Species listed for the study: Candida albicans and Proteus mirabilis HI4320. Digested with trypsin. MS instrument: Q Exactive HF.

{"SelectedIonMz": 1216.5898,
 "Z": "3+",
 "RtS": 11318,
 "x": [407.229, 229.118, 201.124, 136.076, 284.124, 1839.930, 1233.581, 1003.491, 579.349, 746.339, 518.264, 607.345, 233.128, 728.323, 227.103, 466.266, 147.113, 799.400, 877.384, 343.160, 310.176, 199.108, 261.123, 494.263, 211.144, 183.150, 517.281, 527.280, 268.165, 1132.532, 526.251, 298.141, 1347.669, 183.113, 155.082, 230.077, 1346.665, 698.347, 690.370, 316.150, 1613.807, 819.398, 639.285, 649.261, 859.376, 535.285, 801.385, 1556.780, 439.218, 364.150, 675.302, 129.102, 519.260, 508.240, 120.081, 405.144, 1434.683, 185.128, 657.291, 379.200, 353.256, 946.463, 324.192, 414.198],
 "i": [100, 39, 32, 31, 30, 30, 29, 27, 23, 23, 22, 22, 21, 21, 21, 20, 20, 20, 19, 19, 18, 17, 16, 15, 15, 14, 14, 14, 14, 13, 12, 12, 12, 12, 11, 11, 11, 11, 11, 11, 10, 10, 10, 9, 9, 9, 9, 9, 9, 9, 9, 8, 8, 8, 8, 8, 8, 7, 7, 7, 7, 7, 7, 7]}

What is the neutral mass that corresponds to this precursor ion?
Take the m/z, subtract 1.00728, multiply what remains by 3, and you get 3646.748 Da.

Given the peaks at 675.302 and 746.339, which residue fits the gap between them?
The spacing comes out at 71.037. That corresponds to alanine (A), residue mass 71.037.

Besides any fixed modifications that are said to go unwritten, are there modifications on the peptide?
No reportable modification.

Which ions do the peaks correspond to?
{"y1": 147.11, "y2": 310.18, "y3": 407.23, "y4": 535.29, "y5": 698.35, "y6": 799.40, "y7": 946.46, "y8": 1003.49, "y9": 1132.53, "y10": 1233.58, "y11": 1346.67, "y16": 1839.93, "b2": 229.12, "b6": 675.30, "b7": 746.34, "b8": 877.38, "y1-H2O": 129.10, "y4-H2O": 517.28, "y4-NH3": 518.26, "b3-H2O": 324.19, "b4-H2O": 439.22, "b5-H2O": 526.25, "b6-H2O": 657.29, "b7-H2O": 728.32, "b8-H2O": 859.38, "a2": 201.12, "int GP": 155.08, "int LP-CO": 183.15, "int AL": 185.13, "int PE-CO": 199.11, "int LP": 211.14, "int PE": 227.10, "int DN": 230.08, "int PY-CO": 233.13, "int PY": 261.12, "int GPL": 268.17, "int PEG": 284.12, "int LDS-H2O": 298.14, "int LDS": 316.15, "int LDN": 343.16, "int EYA": 364.15, "int DSMA": 405.14, "int ALDN": 414.20, "int PEGPL": 494.26, "int PEGPLL": 607.35, "Imm-F": 120.08, "Imm-Y": 136.08, "y11 isotope": 1347.67}

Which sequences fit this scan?
#1 EVLDSMAMIEYALDNLPEGPLLTEGFTYQPYK - high, 99%

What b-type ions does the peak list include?
b2, b6, b7 and b8.

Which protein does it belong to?
Hydrogenase-4 component G (hyfG, B4EXC1, Proteus mirabilis), residues 445 to 476.

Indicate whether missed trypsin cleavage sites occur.
Missed cleavages: none.